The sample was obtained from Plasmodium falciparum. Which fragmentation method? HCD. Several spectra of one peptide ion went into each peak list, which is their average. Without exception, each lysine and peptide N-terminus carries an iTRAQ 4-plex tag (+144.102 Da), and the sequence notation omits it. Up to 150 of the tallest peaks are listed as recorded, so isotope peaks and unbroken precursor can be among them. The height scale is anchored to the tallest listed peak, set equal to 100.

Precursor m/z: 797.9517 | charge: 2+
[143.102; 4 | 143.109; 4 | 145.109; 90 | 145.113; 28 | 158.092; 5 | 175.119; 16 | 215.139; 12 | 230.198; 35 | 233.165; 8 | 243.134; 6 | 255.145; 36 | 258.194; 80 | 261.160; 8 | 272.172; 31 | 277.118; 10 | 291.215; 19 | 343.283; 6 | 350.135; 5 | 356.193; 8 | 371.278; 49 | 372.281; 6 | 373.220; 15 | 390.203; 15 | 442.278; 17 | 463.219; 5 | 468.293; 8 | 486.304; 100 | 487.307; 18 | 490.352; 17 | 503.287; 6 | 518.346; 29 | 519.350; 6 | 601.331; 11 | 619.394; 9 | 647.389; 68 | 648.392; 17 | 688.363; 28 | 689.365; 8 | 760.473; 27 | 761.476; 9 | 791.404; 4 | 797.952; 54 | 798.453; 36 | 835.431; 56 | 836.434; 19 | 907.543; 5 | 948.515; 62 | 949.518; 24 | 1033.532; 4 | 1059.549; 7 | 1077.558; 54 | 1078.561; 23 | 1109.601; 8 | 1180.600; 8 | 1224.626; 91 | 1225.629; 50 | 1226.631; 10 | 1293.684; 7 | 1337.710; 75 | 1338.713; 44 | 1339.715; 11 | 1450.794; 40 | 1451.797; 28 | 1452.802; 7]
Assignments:
- 145.11: intact tag
- 158.09: y1-NH3+
- 175.12: y1+
- 215.14: IT internal
- 230.20: a1+
- 233.17: IF-CO internal
- 243.13: EL internal
- 255.15: y2-NH3+
- 258.19: b1+
- 261.16: IF internal
- 272.17: y2+
- 277.12: FE internal
- 343.28: a2+
- 350.14: FSD internal
- 356.19: y3-NH3+
- 371.28: b2+
- 372.28: b2+ isotope
- 373.22: y3+
- 390.20: IFE internal
- 463.22: LFSD internal
- 468.29: y4-H2O+
- 486.30: y4+
- 487.31: y4+ isotope
- 490.35: a3+
- 503.29: IFEL internal
- 518.35: b3+
- 519.35: b3+ isotope
- 601.33: y5+
- 619.39: a4+
- 647.39: b4+
- 648.39: b4+ isotope
- 688.36: y6+
- 689.37: y6+ isotope
- 760.47: b5+
- 761.48: b5+ isotope
- 797.95: parent++
- 798.45: parent++ isotope
- 835.43: y7+
- 836.43: y7+ isotope
- 907.54: b6+
- 948.52: y8+
- 949.52: y8+ isotope
- 1059.55: y9-H2O+
- 1077.56: y9+
- 1078.56: y9+ isotope
- 1109.60: b8+
- 1224.63: y10+
- 1225.63: y10+ isotope
- 1226.63: y10+ 2nd isotope
- 1337.71: y11+
- 1338.71: y11+ isotope
- 1339.72: y11+ 2nd isotope
Proposed sequence: IIFELFSDITPR - 99%
Mods: only the fixed ones | Molecular formula: C73[13C]3H119N16[15N]O20 | Matched intensity: 89% | Bonds covered: 11 of 11